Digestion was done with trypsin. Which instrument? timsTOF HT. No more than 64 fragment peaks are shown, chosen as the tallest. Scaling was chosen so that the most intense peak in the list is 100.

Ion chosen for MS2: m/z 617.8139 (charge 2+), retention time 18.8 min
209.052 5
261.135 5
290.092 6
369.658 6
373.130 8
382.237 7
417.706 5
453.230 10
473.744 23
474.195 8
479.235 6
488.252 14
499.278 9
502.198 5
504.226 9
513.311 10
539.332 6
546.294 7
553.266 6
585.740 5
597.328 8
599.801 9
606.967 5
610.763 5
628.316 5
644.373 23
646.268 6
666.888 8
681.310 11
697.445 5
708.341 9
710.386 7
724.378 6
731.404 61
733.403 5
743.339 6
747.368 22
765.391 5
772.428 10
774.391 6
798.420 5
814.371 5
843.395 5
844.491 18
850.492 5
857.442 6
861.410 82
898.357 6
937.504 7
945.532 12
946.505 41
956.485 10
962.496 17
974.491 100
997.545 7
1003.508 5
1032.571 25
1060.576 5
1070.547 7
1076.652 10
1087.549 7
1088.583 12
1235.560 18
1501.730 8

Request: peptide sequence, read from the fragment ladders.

Precursor at m/z 617.8139 and 2+, hence neutral mass 1233.613 Da.

Start at 19.018 (water plus a proton) and follow the y series from the C-terminus:
y(n) 644.373: +625.355 = a gap, not read here
y(n) 731.404: +87.031 = S
y(n) 844.491: +113.087 = L/I
y(n) 945.532: +101.041 = T
y(n) 1032.571: +87.039 = S
Last y ion to whole peptide (MH+): 202.05 = a gap (could be D + S, in either order)

The b series is read from the N-terminus and starts from a proton (1.007):
b(n) 504.226: +503.219 = a gap, not read here
b(n) 747.368: +243.142 = a gap (could be R + S, in either order)
b(n) 861.410: +114.042 = N
b(n) 974.491: +113.081 = L/I
Spacing between the final b ion and MH+ minus water: 242.12 = a gap (could be E + L/I, or K + N, or N + Q, in either order)

b 747.368 plus y 644.373 differs from the neutral mass plus two protons by 156.11 = R

Combined: [202.05]STLSRNL[242.12]. These steps give only the mass of each gap. Leu and Ile weigh the same, so both are written L.

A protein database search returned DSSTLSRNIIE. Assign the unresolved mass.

202.05: DS, 202.059 by calculation
242.12: IE, 242.127 by calculation
Whole peptide: calculated 1233.620 Da, measured 1233.613.

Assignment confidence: 99%
Peaks accounted for:
mz,ion
479.235,b9-NH3 2+
504.226,b5
644.373,y5
731.404,y6
747.368,b7
843.395,b8-H2O
844.491,y7
861.410,b8
945.532,y8
956.485,b9-H2O
974.491,b9
1032.571,y9
1070.547,b10-NH3